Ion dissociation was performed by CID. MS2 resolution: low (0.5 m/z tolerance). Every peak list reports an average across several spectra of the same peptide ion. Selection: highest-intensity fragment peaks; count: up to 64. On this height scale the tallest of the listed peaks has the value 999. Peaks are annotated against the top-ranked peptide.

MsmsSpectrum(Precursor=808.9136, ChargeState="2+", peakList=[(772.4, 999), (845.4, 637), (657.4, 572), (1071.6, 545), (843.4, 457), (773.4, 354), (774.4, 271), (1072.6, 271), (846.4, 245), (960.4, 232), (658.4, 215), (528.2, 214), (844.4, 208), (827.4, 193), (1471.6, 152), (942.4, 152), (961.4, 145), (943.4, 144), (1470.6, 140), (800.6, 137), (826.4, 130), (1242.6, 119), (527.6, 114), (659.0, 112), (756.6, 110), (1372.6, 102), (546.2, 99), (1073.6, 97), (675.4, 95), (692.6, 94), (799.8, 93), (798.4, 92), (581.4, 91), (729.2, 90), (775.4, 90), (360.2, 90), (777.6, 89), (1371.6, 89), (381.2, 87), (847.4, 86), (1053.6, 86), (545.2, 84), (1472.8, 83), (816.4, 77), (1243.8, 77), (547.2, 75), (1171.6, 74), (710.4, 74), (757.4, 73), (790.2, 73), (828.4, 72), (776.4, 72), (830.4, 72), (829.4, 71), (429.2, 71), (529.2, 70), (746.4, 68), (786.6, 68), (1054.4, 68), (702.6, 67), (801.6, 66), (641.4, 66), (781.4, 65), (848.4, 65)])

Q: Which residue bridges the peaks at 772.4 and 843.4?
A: The match is alanine (A): gap 71.0, residue mass 71.0.

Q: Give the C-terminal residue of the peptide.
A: Lysine, i.e. K.

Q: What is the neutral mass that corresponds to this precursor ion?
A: The expression (m/z − 1.00728) × 2 evaluates to 1615.813 Da.

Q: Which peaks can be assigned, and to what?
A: 360.2 b3, 528.2 b5-H2O, 529.2 b5-H2O isotope, 546.2 b5, 657.4 y6, 658.4 y6 isotope, 675.4 b6, 746.4 a7, 772.4 y7, 773.4 y7 isotope, 774.4 b7, 775.4 b7 isotope, 799.8 precursor-H2O 2+, 826.4 y8-NH3, 827.4 b8-H2O, 828.4 b8-H2O isotope, 843.4 y8, 844.4 y8 isotope, 845.4 b8, 846.4 b8 isotope, 942.4 y9 or b9-H2O, 960.4 b9, 961.4 b9 isotope, 1053.6 y10-H2O, 1071.6 y10, 1072.6 y10 isotope, 1171.6 b11, 1242.6 b12, 1371.6 b13, 1470.6 b14, 1471.6 b14 isotope

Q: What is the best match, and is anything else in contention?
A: IVM[+15.9949]SVEVADPNAEVK
Certainty: confident, 99%
Also possible: nothing close

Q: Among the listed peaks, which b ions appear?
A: b3, b5, b6, b7, b8, b9, b11, b12, b13 and b14.

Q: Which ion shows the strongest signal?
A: The ion at m/z 772.4 is y7, corresponding to the last 7 residues (DPNAEVK), charge 1+.

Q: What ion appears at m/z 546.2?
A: The signal at m/z 546.2 is annotated b5: the first 5 residues (IVMSV), charge 1+.